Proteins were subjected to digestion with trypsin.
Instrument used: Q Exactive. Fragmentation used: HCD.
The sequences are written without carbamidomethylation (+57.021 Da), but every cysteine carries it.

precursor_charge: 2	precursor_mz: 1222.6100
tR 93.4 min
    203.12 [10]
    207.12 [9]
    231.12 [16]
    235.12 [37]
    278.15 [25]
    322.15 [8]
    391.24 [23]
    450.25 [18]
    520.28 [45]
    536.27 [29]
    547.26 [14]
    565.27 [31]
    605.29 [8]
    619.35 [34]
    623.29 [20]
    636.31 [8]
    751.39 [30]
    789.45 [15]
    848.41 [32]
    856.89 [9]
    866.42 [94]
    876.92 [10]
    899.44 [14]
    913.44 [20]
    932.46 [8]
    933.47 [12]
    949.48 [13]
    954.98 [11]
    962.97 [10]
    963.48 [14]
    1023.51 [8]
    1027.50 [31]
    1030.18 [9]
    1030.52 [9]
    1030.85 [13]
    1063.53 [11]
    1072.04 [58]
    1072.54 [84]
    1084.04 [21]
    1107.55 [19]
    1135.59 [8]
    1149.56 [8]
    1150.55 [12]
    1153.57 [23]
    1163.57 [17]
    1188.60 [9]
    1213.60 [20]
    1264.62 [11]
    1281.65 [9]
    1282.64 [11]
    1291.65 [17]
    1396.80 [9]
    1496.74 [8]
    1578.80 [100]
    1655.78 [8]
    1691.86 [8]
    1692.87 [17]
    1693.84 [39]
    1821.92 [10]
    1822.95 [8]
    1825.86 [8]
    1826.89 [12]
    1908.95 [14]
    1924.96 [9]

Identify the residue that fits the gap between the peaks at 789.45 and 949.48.
The separation is 160.03, consistent with cysteine (C) with carbamidomethylation at residue mass 160.03.

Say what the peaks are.
278.15: y2 | 391.24: y3 | 520.28: y4 | 619.35: y5 | 789.45: y7 | 949.48: y8 | 1153.57: y10 | 1281.65: y11 | 1578.80: y14 | 1693.84: y15 | 1821.92: y16 | 1908.95: y17 | 954.98: y17^2 | 1023.51: y18^2 | 1072.04: y19^2 | 1107.55: y20^2 | 231.12: b2 | 536.27: b5 | 623.29: b6 | 751.39: b7 | 866.42: b8 | 963.48: b9 | 1163.57: b11 | 1291.65: b12 | 1655.78: b15 | 856.89: b16^2 | 1825.86: b17 | 913.44: b17^2 | 1924.96: b18 | 962.97: b18^2 | 1027.50: b19^2 | 1084.04: b20^2 | 1149.56: b21^2 | 932.46: y8-NH3 | 1264.62: y11-NH3 | 1063.53: y19-NH3^2 | 605.29: b6-H2O | 848.41: b8-H2O | 203.12: a2 | 1135.59: a11 | 1213.60: precursor-H2O^2 | 207.12: int. PH-CO | 235.12: int. PH | 322.15: int. PHS | 450.25: int. PHSK | 565.27: int. PHSKD | 1072.54: y19^2 13C | 1282.64: y11 13C

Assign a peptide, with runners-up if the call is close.
VMAPHSKDPSIQGFCGIVEIMK
Chance of being right: 99%

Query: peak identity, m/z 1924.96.
m/z 1924.96: b18, the first 18 residues (VMAPHSKDPSIQGFCGIV), charge 1+.

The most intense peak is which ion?
Identity of m/z 1578.80: y14 - the last 14 residues (PSIQGFCGIVEIMK), charge 1+.

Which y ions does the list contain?
y2, y3, y4, y5, y7, y8, y10, y11, y14, y15, y16, y17, y18, y19 and y20.